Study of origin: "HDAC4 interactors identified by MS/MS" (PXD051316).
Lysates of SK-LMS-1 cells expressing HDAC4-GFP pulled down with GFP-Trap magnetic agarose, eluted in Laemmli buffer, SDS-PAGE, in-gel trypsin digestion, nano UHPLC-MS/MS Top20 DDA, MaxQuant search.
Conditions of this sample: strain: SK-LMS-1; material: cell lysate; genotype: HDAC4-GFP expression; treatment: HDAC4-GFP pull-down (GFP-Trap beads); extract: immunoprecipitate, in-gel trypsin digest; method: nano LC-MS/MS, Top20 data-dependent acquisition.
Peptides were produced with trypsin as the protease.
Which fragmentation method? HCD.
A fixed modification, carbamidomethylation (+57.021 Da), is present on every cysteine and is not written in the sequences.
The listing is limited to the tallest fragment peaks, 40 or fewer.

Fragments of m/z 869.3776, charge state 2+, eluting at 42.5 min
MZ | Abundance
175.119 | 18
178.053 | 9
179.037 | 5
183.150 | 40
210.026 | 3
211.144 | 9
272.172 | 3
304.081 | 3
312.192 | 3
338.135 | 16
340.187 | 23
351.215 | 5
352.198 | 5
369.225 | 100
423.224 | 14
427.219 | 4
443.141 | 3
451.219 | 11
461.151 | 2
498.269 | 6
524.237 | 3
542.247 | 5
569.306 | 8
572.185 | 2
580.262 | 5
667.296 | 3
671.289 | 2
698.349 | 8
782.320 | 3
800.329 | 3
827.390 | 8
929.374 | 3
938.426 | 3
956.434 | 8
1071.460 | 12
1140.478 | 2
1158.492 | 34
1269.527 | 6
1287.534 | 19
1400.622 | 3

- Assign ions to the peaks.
  175.119 y1 +R | 272.172 y2 +P | 369.225 y3 +P | 498.269 y4 +E | 569.306 y5 +A | 698.349 y6 +E | 827.390 y7 +E | 956.434 y8 +E | 1071.460 y9 +D | 1158.492 y10 +S | 1287.534 y11 +E | 1400.622 y12 +I | 338.135 b3 +[-17.0265]-QEP | 451.219 b4 +I | 580.262 b5 +E | 667.296 b6 +S | 782.320 b7 +D | 351.215 y3-H2O | 352.198 y3-NH3 | 938.426 y8-H2O | 1140.478 y10-H2O | 1269.527 y11-H2O | 423.224 a4 | 183.150 internal PI-CO | 211.144 internal PI | 340.187 internal EPI | 427.219 internal PIES | 461.151 internal ESDE | 542.247 internal PIESD | 671.289 internal PIESDE

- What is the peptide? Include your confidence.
  [-17.0265]-QEPIESDEEEAEPPR (high, 99%)

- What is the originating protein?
  Histone deacetylase 4 (HDAC4, P56524), residues 560 to 574.